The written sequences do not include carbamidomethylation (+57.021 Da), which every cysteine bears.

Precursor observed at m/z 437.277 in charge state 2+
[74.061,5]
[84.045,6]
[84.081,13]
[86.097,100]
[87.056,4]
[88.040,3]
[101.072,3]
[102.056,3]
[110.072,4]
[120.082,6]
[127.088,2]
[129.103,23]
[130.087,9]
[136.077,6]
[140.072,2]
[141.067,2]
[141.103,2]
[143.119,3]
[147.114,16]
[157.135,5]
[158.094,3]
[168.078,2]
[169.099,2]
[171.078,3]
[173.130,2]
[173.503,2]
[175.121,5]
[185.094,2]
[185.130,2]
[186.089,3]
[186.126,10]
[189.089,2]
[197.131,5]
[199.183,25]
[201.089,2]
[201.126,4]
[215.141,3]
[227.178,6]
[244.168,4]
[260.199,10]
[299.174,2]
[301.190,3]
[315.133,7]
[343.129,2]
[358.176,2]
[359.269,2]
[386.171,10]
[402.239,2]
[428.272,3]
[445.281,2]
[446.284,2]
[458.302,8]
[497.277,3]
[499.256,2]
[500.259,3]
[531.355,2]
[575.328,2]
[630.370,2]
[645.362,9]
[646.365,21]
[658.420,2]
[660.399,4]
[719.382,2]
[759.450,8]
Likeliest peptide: QTTALVLK
Reliability: 0.85
Could also be: anything else (0.15)
Molecular formula: C39H72N10O12
Intensity explained: 46%
Taxon: Saccharomyces cerevisiae
Neutral mass: 872.539 Da
Order not fixed by the main ion series: Q1-L5
Marked peaks: 86.097 is imm. L/I, 129.103 is y1-18, 147.114 is y1, 84.081 is imm. K-17, 260.199 is y2, 130.087 is y1-17, 84.045 is imm. Q-17, 74.061 is imm. T, 101.072 is a1, 497.277 is b5-18, 428.272 is precursor-18^2, 359.269 is y3

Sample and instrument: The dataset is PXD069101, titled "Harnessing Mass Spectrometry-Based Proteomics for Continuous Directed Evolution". Sample species: Saccharomyces cerevisiae. Sample details: method: nano C18 LC, Orbitrap Fusion DDA, label-free. enzyme=trypsin. Fragmentation = HCD.